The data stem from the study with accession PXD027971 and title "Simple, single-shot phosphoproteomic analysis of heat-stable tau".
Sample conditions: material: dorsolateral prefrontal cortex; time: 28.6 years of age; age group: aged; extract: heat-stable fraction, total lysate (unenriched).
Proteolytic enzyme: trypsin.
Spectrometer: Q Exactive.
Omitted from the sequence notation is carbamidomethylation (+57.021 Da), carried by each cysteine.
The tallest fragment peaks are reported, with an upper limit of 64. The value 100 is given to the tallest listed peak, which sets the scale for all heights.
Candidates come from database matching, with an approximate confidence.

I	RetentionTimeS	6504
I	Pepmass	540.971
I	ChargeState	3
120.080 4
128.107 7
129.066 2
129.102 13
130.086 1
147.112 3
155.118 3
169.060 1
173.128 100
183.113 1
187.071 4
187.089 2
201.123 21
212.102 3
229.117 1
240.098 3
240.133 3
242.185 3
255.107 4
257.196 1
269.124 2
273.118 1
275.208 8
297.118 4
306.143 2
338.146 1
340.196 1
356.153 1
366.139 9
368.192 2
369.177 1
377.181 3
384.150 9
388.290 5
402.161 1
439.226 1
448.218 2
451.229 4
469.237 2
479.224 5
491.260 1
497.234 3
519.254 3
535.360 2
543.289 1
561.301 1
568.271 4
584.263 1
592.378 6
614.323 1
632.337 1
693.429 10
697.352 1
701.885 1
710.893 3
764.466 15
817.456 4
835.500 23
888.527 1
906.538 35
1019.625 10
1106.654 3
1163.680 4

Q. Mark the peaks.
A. {"imm(F)": 120.080, "internal-GA": 129.066, "y1-H2O": 129.102, "y1-NH3": 130.086, "y1": 147.112, "internal-EG-H2O": 169.060, "a2": 173.128, "b2-H2O": 183.113, "internal-EG": 187.071, "b2": 201.123, "internal-VE": 229.117, "internal-IK": 242.185, "y2-H2O": 257.196, "internal-GAGS": 273.118, "y2": 275.208, "internal-TGF": 306.143, "b4-H2O": 369.177, "internal-ATGF": 377.181, "y3": 388.290, "b6-H2O": 497.234, "y4": 535.360, "b7-H2O": 584.263, "y5": 592.378, "y6": 693.429, "b8-H2O": 697.352, "y15-H2O^2+": 701.885, "y15^2+": 710.893, "y7": 764.466, "y8": 835.500, "y9-H2O": 888.527, "y9": 906.538, "y10": 1019.625, "y11": 1106.654, "y12": 1163.680}

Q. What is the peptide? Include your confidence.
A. TVEGAGSIAAATGFIKK
Certainty: 99%

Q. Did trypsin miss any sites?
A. 1 left uncut: after K16.

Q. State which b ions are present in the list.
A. b2.

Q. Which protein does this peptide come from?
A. Alpha-synuclein (SNCA, P61143, Macaca mulatta), residues 81 to 97.

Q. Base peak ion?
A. m/z 173.128 represents a2, namely the first 2 residues (TV), charge 1+, minus CO.